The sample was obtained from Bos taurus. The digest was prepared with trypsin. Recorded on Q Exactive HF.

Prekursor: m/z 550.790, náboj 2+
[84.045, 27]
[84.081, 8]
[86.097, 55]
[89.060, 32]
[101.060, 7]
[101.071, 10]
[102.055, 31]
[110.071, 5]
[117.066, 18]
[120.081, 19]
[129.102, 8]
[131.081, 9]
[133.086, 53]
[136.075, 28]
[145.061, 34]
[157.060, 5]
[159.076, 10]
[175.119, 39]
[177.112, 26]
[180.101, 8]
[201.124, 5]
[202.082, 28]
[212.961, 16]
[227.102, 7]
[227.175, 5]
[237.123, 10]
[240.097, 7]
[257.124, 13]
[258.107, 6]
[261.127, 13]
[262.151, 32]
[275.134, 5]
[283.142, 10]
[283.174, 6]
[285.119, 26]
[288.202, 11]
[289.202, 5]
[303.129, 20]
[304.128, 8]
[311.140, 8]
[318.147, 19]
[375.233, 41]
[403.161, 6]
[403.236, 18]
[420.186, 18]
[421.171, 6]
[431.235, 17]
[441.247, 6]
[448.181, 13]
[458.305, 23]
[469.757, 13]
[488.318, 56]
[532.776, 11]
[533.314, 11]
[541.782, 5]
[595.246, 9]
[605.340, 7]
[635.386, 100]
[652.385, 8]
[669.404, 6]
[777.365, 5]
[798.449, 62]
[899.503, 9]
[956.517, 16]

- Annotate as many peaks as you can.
    175.12 y1 +R
  262.15 y2 +S
  375.23 y3 +I
  488.32 y4 +L
  635.39 y5 +F
  798.45 y6 +Y
  899.50 y7 +T
  956.52 y8 +G
  145.06 b2 +SG
  202.08 b3 +G
  303.13 b4 +T
  441.25 y7-18^2
  469.76 y8-18^2
  285.12 b4-18
  448.18 b5-18
  595.25 b6-18
  117.07 a2
  275.13 a4
  541.78 parent-18^2
  131.08 int. GT-28
  159.08 int. GT
  201.12 int. IS
  227.18 int. LI
  283.14 int. YF-28
  311.14 int. YF
  86.10 immonium L/I
  120.08 immonium F
  136.08 immonium Y

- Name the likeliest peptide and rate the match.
  SGGTYFLISR 99%
Likely also present: IM[+15.9949]GIPEEEQM[+15.9949]GLLR/3 at m/z 549.94, with b2 261.13, y2 288.20, b3 318.15, b4 431.24, y4 458.31, y5 605.34